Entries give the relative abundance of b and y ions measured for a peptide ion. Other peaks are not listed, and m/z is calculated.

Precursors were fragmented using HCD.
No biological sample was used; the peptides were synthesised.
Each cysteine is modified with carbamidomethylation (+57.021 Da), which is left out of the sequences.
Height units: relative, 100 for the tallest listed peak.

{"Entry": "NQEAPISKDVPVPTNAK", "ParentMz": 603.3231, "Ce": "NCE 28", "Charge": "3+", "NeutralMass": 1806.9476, "mz_values": [147.113, 218.150, 243.109, 265.650, 332.193, 363.711, 372.151, 413.245, 433.241, 443.188, 492.243, 530.293, 534.806, 540.241, 541.777, 578.322, 590.304, 629.362, 634.864, 639.838, 653.325, 683.390, 718.909, 726.414, 740.357, 783.430, 825.483, 847.460, 940.510, 983.479, 1068.605, 1082.548, 1155.637], "intensity_values": [2, 2, 37, 6, 3, 25, 16, 1, 1, 9, 19, 89, 2, 1, 4, 6, 2, 8, 2, 1, 2, 63, 36, 100, 1, 56, 5, 2, 9, 14, 2, 12, 6], "assignment": ["y(1)", "y(2)", "b(2)", "y(5)²⁺", "y(3)", "y(7)²⁺", "b(3)", "y(8)²⁺", "y(4)", "b(4)", "b(9)²⁺", "y(5)", "y(10)²⁺", "b(5)", "b(10)²⁺", "y(11)²⁺", "b(11)²⁺", "y(6)", "y(12)²⁺", "b(12)²⁺", "b(6)", "y(13)²⁺", "y(14)²⁺", "y(7)", "b(7)", "y(15)²⁺", "y(8)", "y(16)²⁺", "y(9)", "b(9)", "y(10)", "b(10)", "y(11)"]}

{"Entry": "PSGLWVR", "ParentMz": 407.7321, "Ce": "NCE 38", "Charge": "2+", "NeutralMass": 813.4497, "mz_values": [175.119, 185.092, 242.114, 274.187, 355.198, 460.267, 541.277, 573.351, 630.372, 717.404], "intensity_values": [31, 7, 7, 7, 1, 15, 1, 5, 34, 100], "assignment": ["y(1)", "b(2)", "b(3)", "y(2)", "b(4)", "y(3)", "b(5)", "y(4)", "y(5)", "y(6)"]}

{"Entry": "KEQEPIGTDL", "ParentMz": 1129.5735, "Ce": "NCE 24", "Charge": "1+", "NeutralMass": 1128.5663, "mz_values": [515.246, 615.335, 725.383, 744.377, 782.404, 872.436, 883.452, 998.479, 1001.479], "intensity_values": [61, 100, 60, 20, 18, 22, 38, 95, 16], "assignment": ["b(4)", "y(6)", "b(6)", "y(7)", "b(7)", "y(8)", "b(8)", "b(9)", "y(9)"]}

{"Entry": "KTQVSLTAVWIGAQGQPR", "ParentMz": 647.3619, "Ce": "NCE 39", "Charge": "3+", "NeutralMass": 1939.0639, "mz_values": [175.119, 230.150, 272.172, 457.252, 544.309, 556.304, 585.310, 656.347, 713.369, 758.441, 826.453, 829.478, 928.546, 1012.532, 1114.625], "intensity_values": [32, 15, 27, 18, 4, 4, 9, 15, 100, 3, 25, 18, 26, 13, 5], "assignment": ["y(1)", "b(2)", "y(2)", "y(4)", "b(5)", "y(10)²⁺", "y(5)", "y(6)", "y(7)", "b(7)", "y(8)", "b(8)", "b(9)", "y(9)", "b(10)"]}

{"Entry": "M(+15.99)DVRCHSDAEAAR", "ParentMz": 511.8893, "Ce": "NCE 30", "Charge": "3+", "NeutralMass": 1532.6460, "mz_values": [175.119, 317.193, 408.168, 446.236, 451.684, 509.197, 517.273, 586.765, 609.237, 632.300, 636.299, 693.813, 719.332], "intensity_values": [14, 41, 42, 29, 35, 31, 84, 14, 13, 88, 36, 18, 100], "assignment": ["y(1)", "y(3)", "b(6)²⁺", "y(4)", "b(7)²⁺", "b(8)²⁺", "y(5)", "y(10)²⁺", "b(10)²⁺", "y(6)", "y(11)²⁺", "y(12)²⁺", "y(7)"]}

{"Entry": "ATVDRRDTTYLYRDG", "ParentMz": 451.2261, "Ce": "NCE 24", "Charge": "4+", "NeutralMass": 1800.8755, "mz_values": [173.092, 255.619, 312.161, 347.167, 407.712, 458.236, 508.760, 510.231, 537.946, 543.938, 576.288, 577.620, 590.291, 623.315, 646.833], "intensity_values": [4, 5, 7, 9, 2, 2, 43, 78, 3, 5, 21, 7, 100, 24, 9], "assignment": ["b(2)", "y(4)²⁺", "y(5)²⁺", "y(3)", "b(7)²⁺", "b(8)²⁺", "b(9)²⁺", "y(4)", "b(13)³⁺", "y(13)³⁺", "b(14)³⁺", "y(14)³⁺", "b(10)²⁺", "y(5)", "b(11)²⁺"]}

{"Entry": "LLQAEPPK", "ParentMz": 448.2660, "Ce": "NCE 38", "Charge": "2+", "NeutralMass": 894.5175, "mz_values": [147.113, 227.175, 244.166, 341.218, 470.261, 541.298, 669.357, 782.441], "intensity_values": [13, 4, 25, 100, 2, 7, 10, 4], "assignment": ["y(1)", "b(2)", "y(2)", "y(3)", "y(4)", "y(5)", "y(6)", "y(7)"]}

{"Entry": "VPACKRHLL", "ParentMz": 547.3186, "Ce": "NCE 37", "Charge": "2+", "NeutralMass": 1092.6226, "mz_values": [245.186, 413.739, 449.258, 497.784, 538.346, 666.441, 826.472, 897.509, 994.561], "intensity_values": [7, 16, 18, 100, 10, 16, 38, 63, 27], "assignment": ["y(2)", "y(6)²⁺", "y(7)²⁺", "y(8)²⁺", "y(4)", "y(5)", "y(6)", "y(7)", "y(8)"]}